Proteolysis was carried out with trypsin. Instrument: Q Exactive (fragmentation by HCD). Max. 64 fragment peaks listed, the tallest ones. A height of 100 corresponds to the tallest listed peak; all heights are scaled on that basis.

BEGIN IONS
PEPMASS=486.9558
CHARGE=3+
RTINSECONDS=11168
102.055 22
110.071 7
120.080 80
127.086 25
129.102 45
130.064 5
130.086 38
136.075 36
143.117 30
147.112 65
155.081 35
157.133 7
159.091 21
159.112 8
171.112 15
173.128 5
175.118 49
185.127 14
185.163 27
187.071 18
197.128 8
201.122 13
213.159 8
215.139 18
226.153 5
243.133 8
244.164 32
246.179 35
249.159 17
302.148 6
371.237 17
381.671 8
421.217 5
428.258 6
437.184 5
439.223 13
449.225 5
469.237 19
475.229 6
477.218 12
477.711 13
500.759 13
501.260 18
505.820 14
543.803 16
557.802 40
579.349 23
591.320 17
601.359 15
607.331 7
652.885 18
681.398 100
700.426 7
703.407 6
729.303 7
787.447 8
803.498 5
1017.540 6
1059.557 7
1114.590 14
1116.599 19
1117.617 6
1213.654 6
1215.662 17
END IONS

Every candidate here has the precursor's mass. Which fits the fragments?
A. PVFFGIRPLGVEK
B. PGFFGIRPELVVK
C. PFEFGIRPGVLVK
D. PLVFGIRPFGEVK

Candidate B: PGFFGIRPELVVK. b and y ions matched to peaks: 3 for A, 15 for B, 6 for C and 5 for D.

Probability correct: 0.99
Marked peaks: 102.055 imm(E), 120.080 imm(F), 127.086 a2+, 129.102 y1-H2O+, 130.086 y1-NH3+, 143.117 int GI-CO, 147.112 y1+, 155.081 b2+, 171.112 int GI, 173.128 y3++, 185.163 int LV-CO, 213.159 int LV, 215.139 int EL-CO, 243.133 int EL, 246.179 y2+, 302.148 b3+, 421.217 a4+, 449.225 b4+, 501.260 b9++, 505.820 y9++, 557.802 b10++, 579.349 y10++, 607.331 b11++, 652.885 y11++, 681.398 y12++, 1114.590 b10+, 1213.654 b11+